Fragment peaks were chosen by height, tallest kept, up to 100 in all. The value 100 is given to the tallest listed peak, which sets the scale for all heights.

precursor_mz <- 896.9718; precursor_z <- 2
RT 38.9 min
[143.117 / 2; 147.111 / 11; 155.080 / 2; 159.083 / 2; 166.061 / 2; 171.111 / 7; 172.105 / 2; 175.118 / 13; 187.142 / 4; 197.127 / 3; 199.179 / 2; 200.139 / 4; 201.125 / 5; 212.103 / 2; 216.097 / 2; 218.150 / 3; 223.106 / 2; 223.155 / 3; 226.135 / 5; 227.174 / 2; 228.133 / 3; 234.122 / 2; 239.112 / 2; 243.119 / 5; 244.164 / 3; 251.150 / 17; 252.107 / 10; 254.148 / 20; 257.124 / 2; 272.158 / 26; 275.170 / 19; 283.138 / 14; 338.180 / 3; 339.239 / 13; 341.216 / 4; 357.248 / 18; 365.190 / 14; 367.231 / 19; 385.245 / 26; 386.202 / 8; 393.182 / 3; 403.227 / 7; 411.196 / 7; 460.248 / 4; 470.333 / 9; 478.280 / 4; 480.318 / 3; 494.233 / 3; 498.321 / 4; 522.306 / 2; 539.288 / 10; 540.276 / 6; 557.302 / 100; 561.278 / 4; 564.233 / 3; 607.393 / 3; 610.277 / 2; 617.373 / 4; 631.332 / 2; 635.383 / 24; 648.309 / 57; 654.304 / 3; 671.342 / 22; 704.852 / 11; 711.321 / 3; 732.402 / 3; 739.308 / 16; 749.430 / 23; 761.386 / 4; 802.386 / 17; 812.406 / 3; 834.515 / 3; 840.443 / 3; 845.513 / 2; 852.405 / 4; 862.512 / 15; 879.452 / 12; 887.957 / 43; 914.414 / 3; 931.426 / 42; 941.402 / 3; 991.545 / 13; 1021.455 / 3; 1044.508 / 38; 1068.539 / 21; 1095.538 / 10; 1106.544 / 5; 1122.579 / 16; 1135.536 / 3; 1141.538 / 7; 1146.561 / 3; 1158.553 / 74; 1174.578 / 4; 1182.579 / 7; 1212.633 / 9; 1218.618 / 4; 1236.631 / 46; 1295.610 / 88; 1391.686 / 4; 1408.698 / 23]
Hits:
* IGTIIHNIEMNPGQGAK: very strong
Modifications: none
Chemical formula: C77H129N23O24S
Calculated monoisotopic mass: 1791.9302 Da
Intensity explained: 83%
Bond coverage: 16 of 16
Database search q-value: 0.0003
Precursor neutral mass: 1791.929 Da
Ion assignments: 147.111 is y1, 218.150 is y2, 275.170 is y3, 403.227 is y4, 460.248 is y5, 557.302 is y6, 671.342 is y7, 802.386 is y8, 931.426 is y9, 1044.508 is y10, 1158.553 is y11, 1295.610 is y12, 648.309 is y12++, 1408.698 is y13, 704.852 is y13++, 761.386 is y14++, 840.443 is y16++, 171.111 is b2, 272.158 is b3, 385.245 is b4, 498.321 is b5, 635.383 is b6, 749.430 is b7, 862.512 is b8, 991.545 is b9, 1122.579 is b10, 1236.631 is b11, 200.139 is y2-H2O, 201.125 is y2-NH3, 386.202 is y4-NH3, 540.276 is y6-NH3, 654.304 is y7-NH3, 393.182 is y8-NH3++, 914.414 is y9-NH3, 1141.538 is y11-NH3, 1391.686 is y13-NH3, 254.148 is b3-H2O, 367.231 is b4-H2O, 480.318 is b5-H2O, 617.373 is b6-H2O, 732.402 is b7-NH3, 1218.618 is b11-H2O, 143.117 is a2, 244.164 is a3, 357.248 is a4, 470.333 is a5, 607.393 is a6, 834.515 is a8, 887.957 is precursor-H2O++, 155.080 is PG internal, 199.179 is II-CO internal, 212.103 is NP internal, 223.155 is IH-CO internal, 227.174 is II internal, 228.133 is NI internal, 251.150 is IH internal, 252.107 is HN internal, 257.124 is QGA internal, 283.138 is PGQ internal, 365.190 is IHN internal, 411.196 is PGQGA internal, 494.233 is HNIE internal

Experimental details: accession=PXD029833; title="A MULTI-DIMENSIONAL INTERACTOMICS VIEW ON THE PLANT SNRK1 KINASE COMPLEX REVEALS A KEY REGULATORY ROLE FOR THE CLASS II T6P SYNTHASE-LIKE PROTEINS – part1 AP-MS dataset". Species sampled: Arabidopsis thaliana. Protease used: trypsin.